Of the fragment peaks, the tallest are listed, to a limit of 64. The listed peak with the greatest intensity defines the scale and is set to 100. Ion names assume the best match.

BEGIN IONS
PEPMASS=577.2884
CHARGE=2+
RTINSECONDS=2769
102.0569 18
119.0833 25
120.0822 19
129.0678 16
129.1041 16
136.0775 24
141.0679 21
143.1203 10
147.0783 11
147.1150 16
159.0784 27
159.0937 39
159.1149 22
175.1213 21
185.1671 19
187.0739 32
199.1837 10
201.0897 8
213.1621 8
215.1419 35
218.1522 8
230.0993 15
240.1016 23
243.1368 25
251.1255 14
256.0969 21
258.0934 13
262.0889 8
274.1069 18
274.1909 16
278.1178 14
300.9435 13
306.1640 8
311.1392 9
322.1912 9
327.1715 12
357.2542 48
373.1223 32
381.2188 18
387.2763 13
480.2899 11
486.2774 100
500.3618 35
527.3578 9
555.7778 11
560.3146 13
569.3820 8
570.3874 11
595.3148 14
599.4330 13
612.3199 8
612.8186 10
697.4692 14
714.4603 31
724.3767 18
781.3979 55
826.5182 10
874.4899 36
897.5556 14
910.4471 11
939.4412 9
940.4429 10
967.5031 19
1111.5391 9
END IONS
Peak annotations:
ion	m/z
y(1)	147.1150
y(2)	218.1522
y(3)	381.2188
y(4)	480.2899
y(5)	595.3148
y(6)	781.3979
y(8)	967.5031
b(2)	187.0739
b(3)	274.1069
y(1)-H2O	129.1041
b(3)-H2O	256.0969
a(2)	159.0784
Imm-E	102.0569
Imm-Y	136.0775
Imm-W	159.0937
Rank 1: GESVWDVYAK
Assignment confidence: almost certain, 99%
Next best: -
Calculated mass: 1152.5451 Da
Mass error: +14.8 ppm
Bonds covered: 8 of 9
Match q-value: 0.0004
Organism: Carnobacterium divergens
Measured neutral mass: 1152.562 Da
Stretches of unproven order: G1-E2
Another precursor seems to contribute: EQAEGLGIPLK, charge 2, m/z 577.83; its peaks: y(3) 357.2542, y(7) 697.4692, y(8) 826.5182, y(9) 897.5556

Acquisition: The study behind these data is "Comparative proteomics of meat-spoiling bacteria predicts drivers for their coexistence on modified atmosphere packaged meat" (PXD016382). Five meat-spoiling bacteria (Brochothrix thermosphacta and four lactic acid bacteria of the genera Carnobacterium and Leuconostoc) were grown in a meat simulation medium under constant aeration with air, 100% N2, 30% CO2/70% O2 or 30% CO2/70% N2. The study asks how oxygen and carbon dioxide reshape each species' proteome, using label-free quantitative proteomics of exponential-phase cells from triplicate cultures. The sample: material: bacterial cells; medium: meat simulation medium; time: exponential growth phase. Digestion: trypsin. Data were collected with HCD fragmentation on Q Exactive HF-X.